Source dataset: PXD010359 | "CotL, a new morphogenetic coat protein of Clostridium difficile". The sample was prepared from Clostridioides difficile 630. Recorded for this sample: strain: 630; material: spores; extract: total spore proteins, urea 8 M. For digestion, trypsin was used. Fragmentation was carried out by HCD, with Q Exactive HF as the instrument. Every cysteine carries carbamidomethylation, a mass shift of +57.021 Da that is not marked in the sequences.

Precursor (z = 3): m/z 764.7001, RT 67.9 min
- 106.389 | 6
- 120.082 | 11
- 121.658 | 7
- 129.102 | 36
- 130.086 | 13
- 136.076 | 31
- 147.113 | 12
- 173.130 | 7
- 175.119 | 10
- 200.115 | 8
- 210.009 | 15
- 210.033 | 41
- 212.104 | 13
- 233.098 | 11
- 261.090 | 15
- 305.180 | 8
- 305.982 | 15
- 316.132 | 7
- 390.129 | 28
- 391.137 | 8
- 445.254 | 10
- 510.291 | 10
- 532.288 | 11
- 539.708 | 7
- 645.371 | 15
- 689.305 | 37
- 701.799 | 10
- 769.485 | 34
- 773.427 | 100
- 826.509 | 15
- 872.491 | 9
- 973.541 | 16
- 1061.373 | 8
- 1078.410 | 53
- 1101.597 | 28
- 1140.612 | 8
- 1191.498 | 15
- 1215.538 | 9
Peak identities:
175.119	y(1) +R
445.254	y(4) +GVN
532.288	y(5) +S
645.371	y(6) +L
773.427	y(8) +GA
872.491	y(9) +V
973.541	y(10) +T
1101.597	y(11) +Q
200.115	b(1) +[Carbamyl]-R
689.305	b(5)
1078.410	b(8) +CND
539.708	b(8)^2+
1191.498	b(9) +I
1061.373	b(8)-NH3
701.799	b(11)-H2O^2+
Peptide: [Carbamyl]-RCETVCNDIQTVGALSGVNR, probability 85%; else something else, probability 15%
Modified residues: carbamylation on the N-terminus
Theoretical neutral mass: 2291.0747 Da
Precursor mass error: +1.7 ppm
Cleavages seen: 11 of 19
Source protein: Iron-only hydrogenase, catalytic subunit HymC-like (CD630_34070, Q180Q5)
Position in protein: 156-175
Species: Clostridioides difficile
Neutral mass: 2291.078 Da
Order not shown by the fragments: C2-V5, C6-D8, G13-A14, G17-N19